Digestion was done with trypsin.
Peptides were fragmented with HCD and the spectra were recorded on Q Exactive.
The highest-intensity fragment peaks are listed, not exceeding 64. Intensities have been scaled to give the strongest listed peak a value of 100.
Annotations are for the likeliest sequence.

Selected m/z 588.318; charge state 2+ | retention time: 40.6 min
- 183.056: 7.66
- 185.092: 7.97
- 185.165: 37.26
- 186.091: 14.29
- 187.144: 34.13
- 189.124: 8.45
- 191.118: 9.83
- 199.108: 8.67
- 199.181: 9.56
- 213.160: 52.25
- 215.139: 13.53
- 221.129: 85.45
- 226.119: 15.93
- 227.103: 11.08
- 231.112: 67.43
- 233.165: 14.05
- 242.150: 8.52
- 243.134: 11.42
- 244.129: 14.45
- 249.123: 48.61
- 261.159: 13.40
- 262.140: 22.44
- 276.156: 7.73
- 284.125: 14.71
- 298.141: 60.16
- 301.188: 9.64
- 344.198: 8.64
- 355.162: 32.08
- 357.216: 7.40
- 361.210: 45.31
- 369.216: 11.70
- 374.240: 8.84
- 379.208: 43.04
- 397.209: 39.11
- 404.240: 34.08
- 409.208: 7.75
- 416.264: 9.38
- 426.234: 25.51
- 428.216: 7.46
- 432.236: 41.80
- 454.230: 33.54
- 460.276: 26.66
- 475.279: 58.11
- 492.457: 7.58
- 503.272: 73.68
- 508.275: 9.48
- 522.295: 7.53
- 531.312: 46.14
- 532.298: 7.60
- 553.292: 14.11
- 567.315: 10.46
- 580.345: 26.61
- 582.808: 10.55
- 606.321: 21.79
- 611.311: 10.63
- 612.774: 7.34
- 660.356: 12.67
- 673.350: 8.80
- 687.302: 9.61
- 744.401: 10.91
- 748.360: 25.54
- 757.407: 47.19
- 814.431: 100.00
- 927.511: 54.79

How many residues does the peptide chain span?
A total of 11 residues.

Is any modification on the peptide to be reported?
None to report.

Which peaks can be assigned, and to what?
mz,ion
262.140,y2+ +DK
361.210,y3+ +V
460.276,y4+ +V
531.312,y5+ +A
660.356,y6+ +E
757.407,y7+ +P
379.208,y7++
814.431,y8+ +G
927.511,y9+ +L
249.123,b2+ +FT
244.129,y2-H2O+
231.112,b2-H2O+
344.198,b3-H2O+
221.129,a2+
284.125,internal-GPE
298.141,internal-PEA
355.162,internal-GPEA
397.209,internal-LGPE

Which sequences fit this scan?
#1 FTLGPEAVVDK (0.99)